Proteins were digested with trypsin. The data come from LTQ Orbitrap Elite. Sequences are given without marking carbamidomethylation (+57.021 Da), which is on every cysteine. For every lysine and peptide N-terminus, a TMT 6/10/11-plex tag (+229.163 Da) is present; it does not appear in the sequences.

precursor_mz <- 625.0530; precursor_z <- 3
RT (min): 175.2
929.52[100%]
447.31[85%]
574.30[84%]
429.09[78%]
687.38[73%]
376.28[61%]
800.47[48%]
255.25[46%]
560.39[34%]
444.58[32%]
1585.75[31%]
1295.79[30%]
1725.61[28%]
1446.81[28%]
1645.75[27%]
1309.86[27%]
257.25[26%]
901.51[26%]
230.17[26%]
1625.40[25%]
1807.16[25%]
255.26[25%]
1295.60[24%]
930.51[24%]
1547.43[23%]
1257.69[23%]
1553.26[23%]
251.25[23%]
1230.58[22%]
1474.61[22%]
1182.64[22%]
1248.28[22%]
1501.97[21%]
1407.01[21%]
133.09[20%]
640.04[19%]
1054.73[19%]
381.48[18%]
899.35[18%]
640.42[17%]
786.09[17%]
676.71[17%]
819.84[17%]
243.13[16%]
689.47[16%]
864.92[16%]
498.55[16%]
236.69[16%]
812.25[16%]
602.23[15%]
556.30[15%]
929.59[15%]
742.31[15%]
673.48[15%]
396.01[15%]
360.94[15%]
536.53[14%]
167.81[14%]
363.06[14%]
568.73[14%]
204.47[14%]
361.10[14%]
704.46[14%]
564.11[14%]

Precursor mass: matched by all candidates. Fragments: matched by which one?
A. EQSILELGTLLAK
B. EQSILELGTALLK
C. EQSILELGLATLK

Final answer: A, EQSILELGTLLAK. b and y ions with a match: 8 for A, 6 for B and 5 for C.

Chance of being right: 99%
Peaks accounted for:
230.17 tag ion
376.28 y1+
447.31 y2+
556.30 b3-H2O+
560.39 y3+
574.30 b3+
673.48 y4+
687.38 b4+
800.47 b5+
901.51 a6+
929.52 b6+
1182.64 b9-H2O+